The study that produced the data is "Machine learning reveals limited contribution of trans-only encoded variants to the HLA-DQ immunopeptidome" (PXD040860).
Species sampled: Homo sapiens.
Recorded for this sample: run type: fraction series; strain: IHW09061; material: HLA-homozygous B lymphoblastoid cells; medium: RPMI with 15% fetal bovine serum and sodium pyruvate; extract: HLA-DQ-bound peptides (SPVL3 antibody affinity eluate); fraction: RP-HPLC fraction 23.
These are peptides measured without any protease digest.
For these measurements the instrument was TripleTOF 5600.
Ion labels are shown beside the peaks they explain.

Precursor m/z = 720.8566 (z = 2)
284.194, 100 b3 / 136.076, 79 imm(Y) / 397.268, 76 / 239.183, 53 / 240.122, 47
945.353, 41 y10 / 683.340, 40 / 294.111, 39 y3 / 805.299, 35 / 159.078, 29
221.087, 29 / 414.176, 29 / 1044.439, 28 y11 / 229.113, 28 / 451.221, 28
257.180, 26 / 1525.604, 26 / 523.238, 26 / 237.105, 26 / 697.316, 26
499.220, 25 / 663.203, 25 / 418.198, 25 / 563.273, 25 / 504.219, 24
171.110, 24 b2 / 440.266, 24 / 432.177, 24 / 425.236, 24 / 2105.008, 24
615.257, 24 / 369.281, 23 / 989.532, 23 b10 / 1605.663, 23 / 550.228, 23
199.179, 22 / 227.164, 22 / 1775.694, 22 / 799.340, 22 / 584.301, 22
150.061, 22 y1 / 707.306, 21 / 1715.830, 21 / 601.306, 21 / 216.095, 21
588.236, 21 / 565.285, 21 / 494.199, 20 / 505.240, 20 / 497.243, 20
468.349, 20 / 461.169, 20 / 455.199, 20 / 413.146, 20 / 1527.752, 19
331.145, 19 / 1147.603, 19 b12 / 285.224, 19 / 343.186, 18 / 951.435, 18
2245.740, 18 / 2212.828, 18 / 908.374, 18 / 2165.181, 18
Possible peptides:
  AVLLVGYGTDSASGM - near certain, 99%
Modified residues: none; Monoisotopic mass: 1439.6966 Da; Mass error: +1.4 ppm; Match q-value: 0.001; Protein's organism: Homo sapiens; Precursor neutral mass: 1439.699 Da; Order not shown by the fragments: A1-V2, G6-D10, S11-A12, S13-G14